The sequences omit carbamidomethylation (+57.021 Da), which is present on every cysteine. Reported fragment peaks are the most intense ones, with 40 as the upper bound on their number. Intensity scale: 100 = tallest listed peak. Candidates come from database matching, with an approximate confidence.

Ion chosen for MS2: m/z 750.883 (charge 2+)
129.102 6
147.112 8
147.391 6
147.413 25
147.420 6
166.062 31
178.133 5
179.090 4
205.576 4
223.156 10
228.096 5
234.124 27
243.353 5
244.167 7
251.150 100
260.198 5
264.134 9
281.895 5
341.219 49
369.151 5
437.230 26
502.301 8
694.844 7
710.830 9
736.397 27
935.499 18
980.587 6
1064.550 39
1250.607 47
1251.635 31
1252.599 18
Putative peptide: LHWEAQYANQIK (near certain)
Modifications: none
Molecular formula: C69H101N19O19
Theoretical neutral mass: 1499.7521 Da
Bonds covered: 7 of 11
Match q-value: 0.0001
Protein's organism: Trichoplusia ni
Measured neutral mass: 1499.751 Da
Order not fixed by the main ion series: L1-H2, A5-Q6, Y7-A8, N9-Q10
Fragment matches:
129.102: y1-H2O
147.112: y1
223.156: a2
251.150: b2
260.198: y2
437.230: b3
502.301: y4
736.397: y6
935.499: y8
1064.550: y9
1250.607: y10

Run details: Organisms in this study: Spodoptera frugiperda and Trichoplusia ni. The peptides result from digestion with trypsin. The peak lists were processed by MaxQuant, which moves fragments of known charge to their 1+ m/z.